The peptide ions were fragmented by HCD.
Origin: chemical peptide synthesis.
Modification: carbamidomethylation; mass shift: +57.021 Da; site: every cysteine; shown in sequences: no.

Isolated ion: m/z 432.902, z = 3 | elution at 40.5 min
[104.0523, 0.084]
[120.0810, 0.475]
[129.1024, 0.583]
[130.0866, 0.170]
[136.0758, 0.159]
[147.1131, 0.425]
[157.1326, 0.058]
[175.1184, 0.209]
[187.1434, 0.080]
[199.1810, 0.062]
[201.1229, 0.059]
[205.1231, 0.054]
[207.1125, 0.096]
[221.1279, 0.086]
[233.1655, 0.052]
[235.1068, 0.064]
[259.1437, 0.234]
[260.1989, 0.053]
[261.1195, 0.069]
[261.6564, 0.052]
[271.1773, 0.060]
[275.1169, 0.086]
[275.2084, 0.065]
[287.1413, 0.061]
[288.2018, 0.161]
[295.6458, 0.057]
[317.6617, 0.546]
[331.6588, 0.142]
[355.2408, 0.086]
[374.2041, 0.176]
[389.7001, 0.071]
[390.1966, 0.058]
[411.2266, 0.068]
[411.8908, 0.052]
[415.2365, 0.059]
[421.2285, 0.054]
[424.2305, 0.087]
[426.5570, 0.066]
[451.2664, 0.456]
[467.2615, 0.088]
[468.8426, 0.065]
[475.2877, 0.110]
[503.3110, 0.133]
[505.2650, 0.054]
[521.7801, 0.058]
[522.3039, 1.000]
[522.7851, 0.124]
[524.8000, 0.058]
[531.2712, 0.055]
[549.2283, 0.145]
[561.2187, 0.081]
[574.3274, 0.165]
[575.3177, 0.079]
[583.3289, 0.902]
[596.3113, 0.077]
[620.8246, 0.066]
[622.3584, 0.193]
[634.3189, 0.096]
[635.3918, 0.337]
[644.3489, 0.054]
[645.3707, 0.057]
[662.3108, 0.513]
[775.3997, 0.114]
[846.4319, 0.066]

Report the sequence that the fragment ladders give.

The precursor at m/z 432.902 with charge 3+ has a neutral mass of 1295.684 Da.

The y-ion series, read from the C-terminus, with a start of 19.018 (water plus a proton):
y1 175.1184: +156.1006 = R
y2 288.2018: +113.0834 = L/I
y3 451.2664: +163.0646 = Y
y4 522.3039: +71.0375 = A
y5 635.3918: +113.0879 = L/I
Final y -> MH+: 661.30 = a stretch of undetermined residues

b series read N-terminus first; origin at a proton (1.007):
b? 549.2283: +548.2210 = a stretch of undetermined residues
b? 662.3108: +113.0825 = L/I
b? 775.3997: +113.0889 = L/I
b? 846.4319: +71.0322 = A
From the end of the b ladder to the whole peptide (MH+, less water): 432.25 = a stretch of undetermined residues

These steps get as far as <gap 548.2210>LLAYLR, leaving the gaps open. L is written for L/I.

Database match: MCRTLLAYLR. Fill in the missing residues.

Gap 548.2210 -> MC[Carbamidomethyl]RT (548.220)
Calculated mass 1295.684 Da; observed 1295.684 Da.

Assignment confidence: 0.99
Ion assignments: 104.0523 imm(M), 136.0758 imm(Y), 175.1184 y1, 207.1125 AY-CO internal, 235.1068 AY internal, 261.6564 y4++, 271.1773 y2-NH3, 275.1169 b4++, 288.2018 y2, 331.6588 b5++, 451.2664 y3, 503.3110 y8++, 522.3039 y4, 531.2712 CRTL internal, 549.2283 b4, 574.3274 y9-H2O++, 583.3289 y9++, 634.3189 a5, 635.3918 y5, 662.3108 b5, 775.3997 b6, 846.4319 b7